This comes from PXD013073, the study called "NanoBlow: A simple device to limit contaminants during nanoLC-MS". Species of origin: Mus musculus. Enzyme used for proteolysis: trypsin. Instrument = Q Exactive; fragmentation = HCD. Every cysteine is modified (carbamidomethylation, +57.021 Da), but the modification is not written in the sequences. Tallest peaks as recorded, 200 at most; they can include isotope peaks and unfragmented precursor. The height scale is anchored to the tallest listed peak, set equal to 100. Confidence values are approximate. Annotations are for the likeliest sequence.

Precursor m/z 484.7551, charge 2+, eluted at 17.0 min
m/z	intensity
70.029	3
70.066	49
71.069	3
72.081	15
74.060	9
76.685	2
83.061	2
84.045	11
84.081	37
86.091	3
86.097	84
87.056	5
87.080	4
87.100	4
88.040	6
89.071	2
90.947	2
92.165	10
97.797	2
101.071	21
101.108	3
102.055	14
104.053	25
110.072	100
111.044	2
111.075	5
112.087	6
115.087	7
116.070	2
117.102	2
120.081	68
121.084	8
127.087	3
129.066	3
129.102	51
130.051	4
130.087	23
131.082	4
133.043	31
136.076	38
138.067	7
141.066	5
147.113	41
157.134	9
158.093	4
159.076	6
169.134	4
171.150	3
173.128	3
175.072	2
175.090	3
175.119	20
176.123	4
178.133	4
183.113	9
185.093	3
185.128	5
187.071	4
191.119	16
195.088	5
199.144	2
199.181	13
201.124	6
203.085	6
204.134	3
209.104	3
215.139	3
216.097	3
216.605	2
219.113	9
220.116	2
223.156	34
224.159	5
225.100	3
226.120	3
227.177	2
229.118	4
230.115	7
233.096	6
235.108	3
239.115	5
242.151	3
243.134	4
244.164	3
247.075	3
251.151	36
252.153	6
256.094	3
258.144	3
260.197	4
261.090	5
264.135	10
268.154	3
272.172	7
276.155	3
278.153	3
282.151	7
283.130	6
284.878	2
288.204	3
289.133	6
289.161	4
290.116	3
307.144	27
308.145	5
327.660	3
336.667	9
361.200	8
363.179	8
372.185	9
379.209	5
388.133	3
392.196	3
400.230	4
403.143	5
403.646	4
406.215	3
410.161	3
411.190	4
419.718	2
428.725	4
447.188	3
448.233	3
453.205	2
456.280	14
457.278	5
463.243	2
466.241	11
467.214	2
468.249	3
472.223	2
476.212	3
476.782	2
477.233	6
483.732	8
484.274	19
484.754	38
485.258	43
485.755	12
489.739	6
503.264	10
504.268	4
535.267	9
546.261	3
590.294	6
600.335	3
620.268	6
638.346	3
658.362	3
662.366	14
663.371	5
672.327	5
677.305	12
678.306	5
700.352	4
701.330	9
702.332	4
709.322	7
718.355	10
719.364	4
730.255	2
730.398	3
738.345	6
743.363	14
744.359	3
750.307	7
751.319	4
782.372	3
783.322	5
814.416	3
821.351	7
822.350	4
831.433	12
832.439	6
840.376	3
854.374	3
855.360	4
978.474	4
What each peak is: 110.072 imm(H), 86.097 imm(L/I), 129.102 y1-H2O, 70.066 imm(P), 485.258 y4-H2O, 147.113 y1, 484.754 precursor 2+, 84.081 imm(K-NH3), 251.151 b2, 223.156 a2, 133.043 imm(C(cam)), 307.144 y2, 130.087 y1-NH3, 101.071 imm(Q), 72.081 imm(V), 662.366 b6, 831.433 y7, 466.241 b4, 84.045 imm(Q-NH3), 503.264 y4, 718.355 y6, 701.330 y6-NH3, 361.200 b3-H2O, 282.151 b5 2+, 590.294 y5, 289.133 y2-H2O, 252.153 b2 isotope, 832.439 y7 isotope, 663.371 b6 isotope, 379.209 b3, 224.159 a2 isotope, 111.075 imm(H) isotope, 308.145 y2 isotope, 87.100 imm(L/I) isotope, 700.352 y6-H2O, 719.364 y6 isotope, 702.332 y6-NH3 isotope, 504.268 y4 isotope, 242.151 LQ internal, 448.233 b4-H2O, 185.093 SP internal, 216.097 QS internal, 71.069 imm(P) isotope, 101.108 imm(K), 814.416 y7-NH3, 406.215 y3, 290.116 y2-NH3
Candidates, best first:
1) HLQSPVCK (99%)
Molecular formula: C41H69N13O12S | Monoisotopic mass: 967.4909 Da | Backbone bonds with an ion: 7 of 7 | Taxon: Mus musculus | Neutral mass: 967.496 Da | Residues whose order the peaks leave open: none